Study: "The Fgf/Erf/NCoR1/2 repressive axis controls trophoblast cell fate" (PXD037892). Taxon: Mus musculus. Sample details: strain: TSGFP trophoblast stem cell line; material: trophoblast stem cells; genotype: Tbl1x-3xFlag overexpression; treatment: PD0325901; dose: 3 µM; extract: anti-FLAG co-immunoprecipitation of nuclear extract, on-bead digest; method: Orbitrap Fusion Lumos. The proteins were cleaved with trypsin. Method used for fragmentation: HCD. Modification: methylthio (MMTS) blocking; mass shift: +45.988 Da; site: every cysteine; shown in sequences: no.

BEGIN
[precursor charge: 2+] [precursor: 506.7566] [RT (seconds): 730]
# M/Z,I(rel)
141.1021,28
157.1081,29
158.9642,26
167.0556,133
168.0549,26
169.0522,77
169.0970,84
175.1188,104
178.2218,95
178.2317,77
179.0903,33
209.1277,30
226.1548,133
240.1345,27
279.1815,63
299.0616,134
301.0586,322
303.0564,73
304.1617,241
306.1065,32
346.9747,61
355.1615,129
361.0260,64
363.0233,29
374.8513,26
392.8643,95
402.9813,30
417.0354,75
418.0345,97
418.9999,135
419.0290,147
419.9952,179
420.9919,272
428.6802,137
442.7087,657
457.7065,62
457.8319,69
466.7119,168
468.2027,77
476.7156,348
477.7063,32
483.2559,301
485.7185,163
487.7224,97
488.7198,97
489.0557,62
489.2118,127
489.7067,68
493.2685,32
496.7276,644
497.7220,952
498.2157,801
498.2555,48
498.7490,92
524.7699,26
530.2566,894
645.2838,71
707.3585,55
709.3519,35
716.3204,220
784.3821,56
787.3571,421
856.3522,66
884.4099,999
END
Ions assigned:
175.1188: y_1
304.1617: y_2
530.2566: y_4
645.2838: y_5
716.3204: y_6
787.3571: y_7
884.4099: y_8
442.7087: y_8(2+)
226.1548: b_2
483.2559: b_5
709.3519: b_7
157.1081: y_1-H2O
209.1277: b_2-NH3
279.1815: b_3-H2O
240.1345: internal-PAA
355.1615: internal-PAAD
Top hit: KPAADPEER
Est. probability: 99%
Molecular formula: C42H69N13O16
Cleavages seen: 7 of 8
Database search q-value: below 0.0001
From protein: Zinc finger CCCH domain-containing protein 8 (Zc3h8, Q9JJ48)
Organism: Mus musculus
Residues whose order the peaks leave open: P6-E7